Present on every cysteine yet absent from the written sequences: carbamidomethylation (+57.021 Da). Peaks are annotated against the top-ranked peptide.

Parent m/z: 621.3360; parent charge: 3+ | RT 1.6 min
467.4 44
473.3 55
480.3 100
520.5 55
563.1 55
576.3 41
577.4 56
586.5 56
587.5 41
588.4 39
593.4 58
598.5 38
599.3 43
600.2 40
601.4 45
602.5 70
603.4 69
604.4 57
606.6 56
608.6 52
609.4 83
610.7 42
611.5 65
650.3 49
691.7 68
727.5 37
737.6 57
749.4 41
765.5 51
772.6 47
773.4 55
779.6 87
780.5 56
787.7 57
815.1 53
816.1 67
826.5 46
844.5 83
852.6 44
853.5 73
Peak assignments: 480.3 [y4], 593.4 [y5], 599.3 [b6], 650.3 [y6], 727.5 [b8], 765.5 [b16^2], 816.1 [b17^2], 826.5 [b9], 844.5 [b18^2], 853.5 [y17^2]
Leading candidate: GVLTDLGAVAVDTGIFTGR (90%)
Modifications: none
Elemental formula: C82H136N22O27
Error: -4.5 ppm
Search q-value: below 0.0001
Precursor neutral mass: 1860.986 Da
Residues the ladder does not order: G1-V2, L3-L6, G7-A8, A10-T13

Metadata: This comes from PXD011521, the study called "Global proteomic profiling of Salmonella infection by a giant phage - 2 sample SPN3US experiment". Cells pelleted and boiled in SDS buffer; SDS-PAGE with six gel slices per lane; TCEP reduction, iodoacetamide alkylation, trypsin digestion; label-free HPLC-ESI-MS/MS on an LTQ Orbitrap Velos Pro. The enzyme used for digestion was trypsin. The mass spectrometer was LTQ Orbitrap Velos. Low-resolution MS/MS; allow 0.5 m/z on fragment masses.